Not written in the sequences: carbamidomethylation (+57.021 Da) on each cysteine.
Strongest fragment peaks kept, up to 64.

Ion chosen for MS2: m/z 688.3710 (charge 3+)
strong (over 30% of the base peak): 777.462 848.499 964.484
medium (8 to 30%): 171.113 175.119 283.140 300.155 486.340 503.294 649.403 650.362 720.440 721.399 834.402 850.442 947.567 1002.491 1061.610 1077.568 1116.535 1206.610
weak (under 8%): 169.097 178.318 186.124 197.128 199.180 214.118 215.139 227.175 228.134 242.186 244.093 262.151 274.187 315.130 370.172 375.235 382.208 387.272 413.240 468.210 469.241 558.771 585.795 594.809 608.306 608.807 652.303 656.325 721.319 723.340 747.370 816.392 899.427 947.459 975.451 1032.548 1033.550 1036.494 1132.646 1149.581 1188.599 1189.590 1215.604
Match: LKESTGMSPANVAGAYVIVR [0.99]
Modified residues: none | Formula: C90H151N25O28S | Calculated mass: 2062.0881 Da | Intensity explained: 62% | Bond coverage: 14 of 19 | Precursor neutral mass: 2062.091 Da
Ions assigned: y1 (175.119), y2 (274.187), y3 (387.272), y4 (486.340), y5 (649.403), y6 (720.440), y7 (777.462), y8 (848.499), y9 (947.567), y10 (1061.610), y11 (1132.646), b2 (242.186), b7 (747.370), b8 (834.402), b10 (1002.491), b11 (1116.535), b11++ (558.771), b12 (1215.604), b12++ (608.306), y13-NH3++ (650.362), b6-NH3++ (300.155), b8-H2O (816.392), PA internal (169.097), NV-CO internal (186.124), NV internal (214.118), VAG internal (228.134), PAN internal (283.140), SPAN internal (370.172), PANV internal (382.208), b12++ M+1 (608.807)
Probably mixed in: AVEINEAFQISR, 2+, precursor 688.86. Ions: b2 (171.113), y2 (262.151), y3 (375.235), b4 (413.240), y4 (503.294), b6 (656.325), y6 (721.399), y7 (850.442), y8 (964.484), y9 (1077.568), y10 (1206.610)

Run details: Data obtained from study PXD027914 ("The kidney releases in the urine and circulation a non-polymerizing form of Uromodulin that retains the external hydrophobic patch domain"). Proteins were subjected to digestion with trypsin. Precursor fragmentation: HCD.